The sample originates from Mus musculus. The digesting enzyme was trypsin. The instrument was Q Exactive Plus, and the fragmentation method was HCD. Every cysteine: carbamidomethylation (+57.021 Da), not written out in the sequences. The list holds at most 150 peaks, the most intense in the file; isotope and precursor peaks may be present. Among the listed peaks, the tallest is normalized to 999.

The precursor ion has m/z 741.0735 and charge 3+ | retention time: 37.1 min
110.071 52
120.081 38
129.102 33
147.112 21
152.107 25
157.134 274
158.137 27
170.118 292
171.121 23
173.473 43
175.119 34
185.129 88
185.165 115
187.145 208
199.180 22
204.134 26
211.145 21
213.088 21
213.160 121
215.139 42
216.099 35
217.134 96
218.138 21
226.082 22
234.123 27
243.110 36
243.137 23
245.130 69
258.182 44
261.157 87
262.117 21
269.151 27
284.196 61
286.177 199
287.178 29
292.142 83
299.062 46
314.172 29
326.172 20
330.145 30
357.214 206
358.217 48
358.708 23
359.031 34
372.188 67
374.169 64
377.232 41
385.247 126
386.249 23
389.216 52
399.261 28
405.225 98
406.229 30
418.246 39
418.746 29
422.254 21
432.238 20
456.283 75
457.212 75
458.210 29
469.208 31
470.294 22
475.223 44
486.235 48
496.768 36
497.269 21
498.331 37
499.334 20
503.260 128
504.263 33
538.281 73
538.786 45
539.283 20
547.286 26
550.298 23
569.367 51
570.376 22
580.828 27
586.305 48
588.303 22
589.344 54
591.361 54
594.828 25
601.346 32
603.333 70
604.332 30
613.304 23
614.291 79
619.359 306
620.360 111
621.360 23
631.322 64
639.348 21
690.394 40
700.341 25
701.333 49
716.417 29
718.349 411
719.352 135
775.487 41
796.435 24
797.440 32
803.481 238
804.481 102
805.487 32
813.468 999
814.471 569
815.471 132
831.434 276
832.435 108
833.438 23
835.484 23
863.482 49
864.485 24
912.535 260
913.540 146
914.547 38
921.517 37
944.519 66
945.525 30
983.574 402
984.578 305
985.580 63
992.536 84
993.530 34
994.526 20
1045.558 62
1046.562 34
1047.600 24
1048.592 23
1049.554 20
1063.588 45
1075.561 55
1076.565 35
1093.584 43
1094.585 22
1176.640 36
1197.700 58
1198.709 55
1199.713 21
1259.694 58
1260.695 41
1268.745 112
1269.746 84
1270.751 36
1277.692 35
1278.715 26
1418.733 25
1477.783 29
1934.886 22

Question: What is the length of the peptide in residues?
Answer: Length: 20 residues.

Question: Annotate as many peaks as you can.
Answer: y1 +K 147.112, y2 +G 204.134, y3 +G 261.157, y4 +Q 389.216, y5 +N 503.260, y6 +Q 631.322, y7 +S 718.349, y8 +L 831.434, y9 +L 944.519, y10 +T 1045.558, y13 +PFE 1418.733, b2 +AL 185.129, b6 589.344, b7 +K[hydroxyisobutyryl] 803.481, b9 +PF 1047.600, b10 +E 1176.640, b11 +T 1277.692, b11++ 639.348, y1-H2O 129.102, y4-NH3 372.188, y5-NH3 486.235, y6-NH3 614.291, y7-H2O 700.341, b11-H2O 1259.694, a2 157.134, a7 775.487, QGG internal 243.110, PGH internal 292.142, SQN internal 330.145, LPGH internal 405.225, PFET internal 475.223, K[hydroxyisobutyryl]PFE internal 588.303, PGHLK[hydroxyisobutyryl] internal 619.359, immonium H 110.071, immonium F 120.081, a2 isotope 158.137, LPGH internal isotope 406.229, y5 isotope 504.263, PGHLK[hydroxyisobutyryl] internal isotope 620.360, PGHLK[hydroxyisobutyryl] internal 2nd isotope 621.360, y7 isotope 719.352, b7 isotope 804.481, b7 2nd isotope 805.487, y8 isotope 832.435, y8 2nd isotope 833.438, y9 isotope 945.525, y10 isotope 1046.562, b11-H2O isotope 1260.695

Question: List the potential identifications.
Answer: ALPGHLK[hydroxyisobutyryl]PFETLLSQNQGGK
Confidence in the match: strong, 90%

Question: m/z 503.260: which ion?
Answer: m/z 503.260 corresponds to y5, i.e. the last 5 residues (NQGGK), charge 1+.

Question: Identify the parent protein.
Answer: Glutathione S-transferase P 2 (Gstp2, P46425), residues 122 to 141; number of other genes with the same peptide: 1.

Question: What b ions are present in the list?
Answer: b2, b6, b7, b9, b10 and b11.